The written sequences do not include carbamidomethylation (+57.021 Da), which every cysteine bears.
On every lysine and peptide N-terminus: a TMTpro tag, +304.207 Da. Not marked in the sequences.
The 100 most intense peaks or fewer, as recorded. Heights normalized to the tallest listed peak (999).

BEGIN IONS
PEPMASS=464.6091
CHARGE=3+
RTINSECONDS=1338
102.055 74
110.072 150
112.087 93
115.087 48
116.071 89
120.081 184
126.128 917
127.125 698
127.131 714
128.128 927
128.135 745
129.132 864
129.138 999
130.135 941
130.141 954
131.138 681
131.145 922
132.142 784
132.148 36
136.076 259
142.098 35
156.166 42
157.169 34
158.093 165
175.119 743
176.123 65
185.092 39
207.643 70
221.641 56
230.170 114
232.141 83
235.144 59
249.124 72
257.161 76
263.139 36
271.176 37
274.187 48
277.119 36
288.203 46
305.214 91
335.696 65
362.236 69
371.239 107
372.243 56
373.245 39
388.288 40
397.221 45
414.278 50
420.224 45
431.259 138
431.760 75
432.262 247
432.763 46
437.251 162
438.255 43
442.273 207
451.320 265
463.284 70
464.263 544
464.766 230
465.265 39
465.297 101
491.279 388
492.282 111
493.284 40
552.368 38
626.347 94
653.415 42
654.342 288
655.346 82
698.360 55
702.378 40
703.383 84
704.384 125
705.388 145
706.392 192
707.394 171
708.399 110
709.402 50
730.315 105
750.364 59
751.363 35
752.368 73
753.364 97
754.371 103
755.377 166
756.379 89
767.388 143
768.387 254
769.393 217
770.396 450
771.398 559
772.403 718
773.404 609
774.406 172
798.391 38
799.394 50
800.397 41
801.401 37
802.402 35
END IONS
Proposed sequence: HVEAAEK [0.90]
Modifications: only the fixed ones | Chemical formula: C49[13C]14H104N12[15N]4O18 | Calculated monoisotopic mass: 1390.8066 Da | Error: -0.8 ppm | Matched intensity: 51% | Backbone bonds with an ion: 4 of 6 | Precursor neutral mass: 1390.805 Da
Peaks accounted for: 102.055 immonium E; 110.072 immonium H; 126.128 tag reporter; 127.125 tag reporter; 127.131 tag reporter; 128.128 tag reporter; 128.135 tag reporter; 129.132 tag reporter; 129.138 tag reporter; 130.135 tag reporter; 130.141 tag reporter; 131.138 tag reporter; 131.145 tag reporter; 132.142 tag reporter; 132.148 tag reporter; 221.641 b1 2+; 271.176 b2 2+; 305.214 tag ion; 335.696 b3 2+; 414.278 a1; 442.273 b1; 451.320 y1

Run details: The biological material was derived from Arabidopsis thaliana. Sample details: material: seedlings; medium: MS solid medium. Proteins were digested with trypsin. The spectra come from Q Exactive HF, and fragmentation was by HCD.